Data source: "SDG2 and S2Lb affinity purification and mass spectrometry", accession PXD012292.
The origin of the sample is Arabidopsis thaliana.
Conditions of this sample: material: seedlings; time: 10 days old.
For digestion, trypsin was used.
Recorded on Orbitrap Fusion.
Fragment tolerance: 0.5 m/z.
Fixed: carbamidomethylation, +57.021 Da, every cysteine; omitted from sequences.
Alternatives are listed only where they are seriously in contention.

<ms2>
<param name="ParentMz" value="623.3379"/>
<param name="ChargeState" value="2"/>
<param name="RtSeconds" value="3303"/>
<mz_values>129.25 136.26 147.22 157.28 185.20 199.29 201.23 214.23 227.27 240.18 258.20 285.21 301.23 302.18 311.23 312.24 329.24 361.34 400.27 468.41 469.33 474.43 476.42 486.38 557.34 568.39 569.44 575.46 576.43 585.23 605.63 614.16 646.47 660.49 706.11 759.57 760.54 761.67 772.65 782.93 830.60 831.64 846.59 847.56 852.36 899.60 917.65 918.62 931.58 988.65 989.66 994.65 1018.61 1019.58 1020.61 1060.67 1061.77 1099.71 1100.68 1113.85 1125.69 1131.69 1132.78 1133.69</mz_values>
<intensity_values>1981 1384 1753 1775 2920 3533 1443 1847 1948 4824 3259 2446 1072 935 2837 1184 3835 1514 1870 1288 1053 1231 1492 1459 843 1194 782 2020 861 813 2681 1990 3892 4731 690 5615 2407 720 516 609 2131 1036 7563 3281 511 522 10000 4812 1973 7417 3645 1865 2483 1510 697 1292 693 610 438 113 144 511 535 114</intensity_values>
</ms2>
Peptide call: [+42.0106]-NTAASVGEITLK, high
Mods: acetylation on the N-terminus; Elemental formula: C53H92N14O20; Monoisotopic mass: 1244.6612 Da; Error: +0.0 ppm; Explained intensity: 59%; Bonds covered: 9 of 11; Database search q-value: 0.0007; Order not shown by the fragments: G7-E8, T10-L11
Fragment annotation:
129.25,y1-H2O or a1
147.22,y1
157.28,b1
240.18,b2-H2O
258.20,b2
301.23,a3
311.23,b3-H2O
329.24,b3
361.34,y3
400.27,b4
474.43,y4
568.39,b6-H2O
660.49,y6
759.57,y7
760.54,y7 M+1
846.59,y8
847.56,y8 M+1
899.60,y9-H2O
917.65,y9
918.62,y9 M+1
988.65,y10
989.66,y10 M+1
1099.71,b11
1100.68,b11 M+1